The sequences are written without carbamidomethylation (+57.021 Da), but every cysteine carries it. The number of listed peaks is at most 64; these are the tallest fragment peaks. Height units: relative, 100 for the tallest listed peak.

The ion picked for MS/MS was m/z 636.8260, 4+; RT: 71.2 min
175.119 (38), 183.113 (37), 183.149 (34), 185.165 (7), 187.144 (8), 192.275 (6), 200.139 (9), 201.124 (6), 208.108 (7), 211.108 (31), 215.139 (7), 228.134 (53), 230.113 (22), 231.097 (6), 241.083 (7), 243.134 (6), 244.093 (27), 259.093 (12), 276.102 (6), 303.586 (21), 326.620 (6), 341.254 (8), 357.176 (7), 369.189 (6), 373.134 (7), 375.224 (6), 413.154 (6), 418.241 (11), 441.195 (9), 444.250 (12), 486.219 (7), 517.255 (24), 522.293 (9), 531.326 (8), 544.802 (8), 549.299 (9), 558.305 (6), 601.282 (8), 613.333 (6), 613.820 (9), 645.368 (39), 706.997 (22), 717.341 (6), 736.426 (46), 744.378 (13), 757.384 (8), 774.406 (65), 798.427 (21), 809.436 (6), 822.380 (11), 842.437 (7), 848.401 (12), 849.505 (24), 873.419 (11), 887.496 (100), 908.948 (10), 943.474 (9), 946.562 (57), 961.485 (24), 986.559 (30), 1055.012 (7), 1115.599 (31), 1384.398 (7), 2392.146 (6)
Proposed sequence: LNEELKVDEETQEVLENLKDR selected as M+1 (90%)
PTMs: none | Molecular formula: C107H179N29O42 | Theoretical neutral mass: 2542.2762 Da | Explained intensity: 55% | Backbone bonds with an ion: 12 of 20 | Protein: 45 kDa calcium-binding protein (SDF4, Q9BRK5) | Protein positions: 183-203 | Species: Homo sapiens | Order not fixed by the main ion series: L1-N2, L5-K6, V7-Q12, K19-D20
Annotation: y7 at 887.496 | y6 at 774.406 | b2 at 228.134 | y5 at 645.368 | y1 at 175.119 | b2-NH3 at 211.108 | y9 at 1115.599 | y8 at 986.559 | int NE at 244.093 | int TQ at 230.113 | y7++ at 444.250 | int EE at 259.093 | y3 at 418.241 | y15++ at 908.948 | y10-NH3++ at 613.820 | y9-H2O++ at 549.299 | a2 at 200.139 | y4 at 531.326 | y6-NH3 at 757.384 | int LKV at 341.254 | int EE-H2O at 241.083 | int EL-CO at 215.139 | b4 at 486.219 | b18-NH3++ at 1055.012 | b3 at 357.176 | int NEE at 373.134 | int EL at 243.134 | int ET at 231.097 | y10-H2O++ at 613.333 | b7-NH3 at 809.436 | y9++ at 558.305

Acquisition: The sample was taken from Homo sapiens. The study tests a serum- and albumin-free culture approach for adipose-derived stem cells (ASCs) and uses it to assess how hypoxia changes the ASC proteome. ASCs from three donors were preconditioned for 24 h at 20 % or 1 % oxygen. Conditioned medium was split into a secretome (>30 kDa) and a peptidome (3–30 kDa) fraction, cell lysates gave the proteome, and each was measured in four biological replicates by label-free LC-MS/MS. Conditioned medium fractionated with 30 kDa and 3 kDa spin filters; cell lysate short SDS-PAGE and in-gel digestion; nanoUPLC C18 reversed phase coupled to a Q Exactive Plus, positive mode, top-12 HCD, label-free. Sample details: strain: primary adipose-derived stem cells; medium: StemPro E8 serum- and albumin-free medium; time: 24 h preconditioning; method: nanoUPLC C18 reversed phase, Q Exactive Plus, positive mode, label-free. Digestion enzyme: trypsin. Fragmentation = HCD.